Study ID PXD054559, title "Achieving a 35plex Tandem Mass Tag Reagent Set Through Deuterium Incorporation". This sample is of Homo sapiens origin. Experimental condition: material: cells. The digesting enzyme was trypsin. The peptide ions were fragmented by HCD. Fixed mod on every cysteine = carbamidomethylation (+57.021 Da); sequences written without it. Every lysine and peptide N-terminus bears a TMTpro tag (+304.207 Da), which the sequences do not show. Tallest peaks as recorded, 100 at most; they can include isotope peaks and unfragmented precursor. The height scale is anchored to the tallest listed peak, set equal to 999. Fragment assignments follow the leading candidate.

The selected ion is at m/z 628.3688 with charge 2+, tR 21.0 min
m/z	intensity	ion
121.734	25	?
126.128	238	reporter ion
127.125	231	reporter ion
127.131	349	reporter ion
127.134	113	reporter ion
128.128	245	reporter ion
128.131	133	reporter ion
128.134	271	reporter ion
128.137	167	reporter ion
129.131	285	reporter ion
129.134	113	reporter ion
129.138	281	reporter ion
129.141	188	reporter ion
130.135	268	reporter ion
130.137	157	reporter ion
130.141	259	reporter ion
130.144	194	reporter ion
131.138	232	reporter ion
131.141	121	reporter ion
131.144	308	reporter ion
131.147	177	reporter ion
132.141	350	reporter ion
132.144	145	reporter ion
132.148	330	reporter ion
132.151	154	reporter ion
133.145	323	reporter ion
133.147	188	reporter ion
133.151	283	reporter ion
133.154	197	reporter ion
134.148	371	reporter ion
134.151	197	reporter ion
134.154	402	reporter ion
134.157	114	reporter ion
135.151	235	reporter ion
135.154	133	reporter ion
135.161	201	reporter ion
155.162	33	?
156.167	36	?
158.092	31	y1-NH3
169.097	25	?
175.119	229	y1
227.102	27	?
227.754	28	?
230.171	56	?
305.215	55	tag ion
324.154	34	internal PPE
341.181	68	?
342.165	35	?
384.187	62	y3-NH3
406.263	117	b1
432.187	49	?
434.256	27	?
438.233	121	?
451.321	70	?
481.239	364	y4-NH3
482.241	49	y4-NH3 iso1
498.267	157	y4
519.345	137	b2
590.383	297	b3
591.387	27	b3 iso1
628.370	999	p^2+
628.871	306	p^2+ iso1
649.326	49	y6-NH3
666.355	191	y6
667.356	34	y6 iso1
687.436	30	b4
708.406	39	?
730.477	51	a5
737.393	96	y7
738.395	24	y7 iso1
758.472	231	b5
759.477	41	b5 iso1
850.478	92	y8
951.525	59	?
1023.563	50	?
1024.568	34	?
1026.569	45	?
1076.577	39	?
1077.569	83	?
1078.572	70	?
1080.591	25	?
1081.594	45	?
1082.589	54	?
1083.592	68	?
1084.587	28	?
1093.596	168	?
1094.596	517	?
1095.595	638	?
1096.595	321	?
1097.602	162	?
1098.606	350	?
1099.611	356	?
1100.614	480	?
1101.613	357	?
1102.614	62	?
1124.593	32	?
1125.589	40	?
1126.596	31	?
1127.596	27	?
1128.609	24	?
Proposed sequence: TLAPAPPER
Confidence in the match: almost certain, 99%
Modifications: only the fixed ones; Chemical formula: C50[13C]7H95N13[15N]2O16; Calculated mass: 1254.7257 Da; Explained intensity: 71%; Bonds covered: 6 of 8; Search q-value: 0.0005; Protein: Isoform 4 of Treacle protein (TCOF1, Q13428-4); Residues: 964-972; Neutral mass: 1254.723 Da; Order not shown by the fragments: P6-E8